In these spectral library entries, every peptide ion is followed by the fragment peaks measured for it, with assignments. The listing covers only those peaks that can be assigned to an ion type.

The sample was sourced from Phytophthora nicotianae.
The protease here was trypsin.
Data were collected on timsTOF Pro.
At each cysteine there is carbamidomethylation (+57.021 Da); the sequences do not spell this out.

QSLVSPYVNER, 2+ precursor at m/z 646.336
311.17;0.02 (b3-H2O)
329.18;0.03 (b3)
377.18;0.03 (int YVN)
410.24;0.03 (b4-H2O)
418.21;0.05 (y3)
424.20;0.02 (y7-NH3 2+)
428.25;0.06 (b4)
482.24;0.03 (y8 2+)
515.28;0.04 (b5)
637.83;0.13 (p-NH3 2+)
662.31;0.02 (y5-H2O)
760.37;0.02 (y6-NH3)
777.39;0.72 (y6)
864.42;1.00 (y7)
963.49;0.27 (y8)
1076.58;0.18 (y9)
1145.59;0.02 (y10-H2O)
1163.59;0.05 (y10)
1291.66;0.26 (p)
Confidence: 0.99

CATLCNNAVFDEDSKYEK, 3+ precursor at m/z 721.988
333.12;0.03 (b3)
428.20;0.01 (b4-H2O)
446.21;0.02 (b4)
606.24;0.02 (b5)
654.35;0.01 (y5)
668.64;0.01 (y17 3+)
715.98;0.02 (p-H2O 3+)
769.38;0.02 (y6)
779.86;0.01 (y13 2+)
817.30;0.01 (b7-NH3)
834.33;0.02 (b7)
887.36;0.03 (b8-H2O)
898.42;0.03 (y7)
905.36;0.13 (b8)
958.42;0.03 (y16-NH3 2+)
966.94;0.01 (y16 2+)
1013.45;0.10 (y8)
1142.51;0.02 (y9-H2O)
1160.52;0.24 (y9)
1259.59;0.05 (y10)
1718.74;0.28 (y14)
1831.82;0.15 (y15)
1932.87;0.45 (y16)
2003.91;0.08 (y17)
2163.94;1.00 (p)
Confidence: 0.99

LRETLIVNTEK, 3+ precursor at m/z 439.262
231.10;0.01 (int ET)
359.20;0.04 (y3-H2O)
363.73;0.01 (b6 2+)
377.20;0.03 (y3)
399.24;0.02 (b3)
472.29;0.11 (a4)
474.22;0.07 (y4-NH3)
482.28;0.06 (b4-H2O)
491.25;0.35 (y4)
500.28;0.40 (b4)
572.31;0.02 (y5-H2O)
585.37;0.31 (a5)
590.32;0.80 (y5)
595.36;0.13 (b5-H2O)
613.37;1.00 (b5)
703.40;0.36 (y6)
726.45;0.51 (b6)
Confidence: 0.99

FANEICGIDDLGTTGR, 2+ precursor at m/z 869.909
434.24;0.02 (y4)
462.20;0.11 (b4)
491.26;0.03 (y5)
575.29;0.12 (b5)
604.35;0.04 (y6)
703.83;0.02 (y13 2+)
719.37;0.05 (y7)
735.32;0.05 (b6)
760.85;0.05 (y14 2+)
792.33;0.02 (b7)
834.40;0.14 (y8)
888.39;0.02 (b8-NH3)
905.42;0.03 (b8)
947.48;0.02 (y9)
1004.50;0.14 (y10)
1164.53;0.20 (y11)
1231.55;0.02 (b11-NH3)
1277.62;0.04 (y12)
1288.54;0.01 (b12-NH3)
1490.67;0.02 (b14-NH3)
1738.81;1.00 (p)
Confidence: 0.99